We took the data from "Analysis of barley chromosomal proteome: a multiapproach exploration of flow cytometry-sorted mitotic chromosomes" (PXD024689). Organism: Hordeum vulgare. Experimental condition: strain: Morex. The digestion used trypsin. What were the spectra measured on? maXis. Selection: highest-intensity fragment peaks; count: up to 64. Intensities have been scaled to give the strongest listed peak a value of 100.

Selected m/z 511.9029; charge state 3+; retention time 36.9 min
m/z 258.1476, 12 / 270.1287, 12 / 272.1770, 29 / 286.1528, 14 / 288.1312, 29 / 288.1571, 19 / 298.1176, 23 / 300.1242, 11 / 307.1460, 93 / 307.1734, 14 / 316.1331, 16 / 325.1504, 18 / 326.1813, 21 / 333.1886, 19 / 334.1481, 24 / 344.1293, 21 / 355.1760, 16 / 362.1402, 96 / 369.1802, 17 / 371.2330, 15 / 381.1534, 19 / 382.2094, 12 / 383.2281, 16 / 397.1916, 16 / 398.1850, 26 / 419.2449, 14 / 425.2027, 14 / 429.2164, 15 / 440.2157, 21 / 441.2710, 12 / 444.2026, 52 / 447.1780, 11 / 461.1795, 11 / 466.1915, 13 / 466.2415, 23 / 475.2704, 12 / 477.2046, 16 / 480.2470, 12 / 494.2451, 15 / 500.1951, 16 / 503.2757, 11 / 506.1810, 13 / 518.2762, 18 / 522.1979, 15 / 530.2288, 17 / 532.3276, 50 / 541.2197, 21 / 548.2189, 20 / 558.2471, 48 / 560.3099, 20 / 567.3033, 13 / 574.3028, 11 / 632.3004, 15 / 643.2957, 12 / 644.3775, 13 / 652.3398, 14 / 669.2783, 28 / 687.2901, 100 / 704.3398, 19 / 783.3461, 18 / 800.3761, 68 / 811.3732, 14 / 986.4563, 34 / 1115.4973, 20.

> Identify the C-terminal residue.
That is lysine (K).

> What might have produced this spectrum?
SVTMEWLENHC(cam)K [very strong]

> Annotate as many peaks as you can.
288.1571 -> b3; 307.1460 -> y2; 344.1293 -> int. TME-H2O; 362.1402 -> int. TME; 381.1534 -> int. ENH; 429.2164 -> int. EWL; 444.2026 -> y3; 530.2288 -> b5-H2O; 541.2197 -> y4-NH3; 548.2189 -> int. TMEW; 558.2471 -> y4; 669.2783 -> y5-H2O; 687.2901 -> y5; 783.3461 -> y6-NH3; 800.3761 -> y6; 986.4563 -> y7; 1115.4973 -> y8

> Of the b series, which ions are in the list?
b3.

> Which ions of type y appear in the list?
y2, y3, y4, y5, y6, y7 and y8.

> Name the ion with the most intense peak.
m/z 687.2901 corresponds to y5, i.e. the last 5 residues (ENHCK), charge 1+.

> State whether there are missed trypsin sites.
It has none.